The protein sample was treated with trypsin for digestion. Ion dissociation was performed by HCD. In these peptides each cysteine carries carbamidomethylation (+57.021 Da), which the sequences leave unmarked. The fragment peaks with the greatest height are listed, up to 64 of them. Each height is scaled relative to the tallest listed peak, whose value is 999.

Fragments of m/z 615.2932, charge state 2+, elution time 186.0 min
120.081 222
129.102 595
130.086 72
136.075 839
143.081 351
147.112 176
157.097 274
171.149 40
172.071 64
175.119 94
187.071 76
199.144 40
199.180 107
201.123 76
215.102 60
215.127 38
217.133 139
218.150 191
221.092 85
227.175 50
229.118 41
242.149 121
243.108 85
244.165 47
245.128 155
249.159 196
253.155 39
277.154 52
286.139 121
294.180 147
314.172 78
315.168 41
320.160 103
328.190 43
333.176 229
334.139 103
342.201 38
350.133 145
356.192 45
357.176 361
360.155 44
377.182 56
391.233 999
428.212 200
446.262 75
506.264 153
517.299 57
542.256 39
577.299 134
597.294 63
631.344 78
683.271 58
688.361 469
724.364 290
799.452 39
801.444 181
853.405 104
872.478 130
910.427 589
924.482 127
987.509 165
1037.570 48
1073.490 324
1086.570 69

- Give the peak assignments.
  y1 +K at 147.112 | y2 +F at 294.180 | y3 +P at 391.233 | y4 +D at 506.264 | y5 +A at 577.299 | y6 +F at 724.364 | y7 +E at 853.405 | y8 +G at 910.427 | y9 +Y at 1073.490 | b1 +[+43.0058]-L at 157.097 | b2 +Y at 320.160 | b3 +G at 377.182 | y1-NH3 at 130.086 | y2-NH3 at 277.154 | a1 at 129.102 | int(GE) at 187.071 | int(PF-CO) at 217.133 | int(YG) at 221.092 | int(PF) at 245.128 | int(GEF) at 334.139 | int(YGE) at 350.133 | int(DPF) at 360.155 | immonium F at 120.081 | immonium Y at 136.075

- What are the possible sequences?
  [+43.0058]-LYGEFADPFK
Conf.: almost certain

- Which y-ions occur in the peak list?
  y1, y2, y3, y4, y5, y6, y7, y8 and y9.

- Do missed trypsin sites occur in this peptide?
  None present.

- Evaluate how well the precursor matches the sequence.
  -3.7 ppm, based on a calculated m/z of 615.2955.

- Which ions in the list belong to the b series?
  b1, b2 and b3.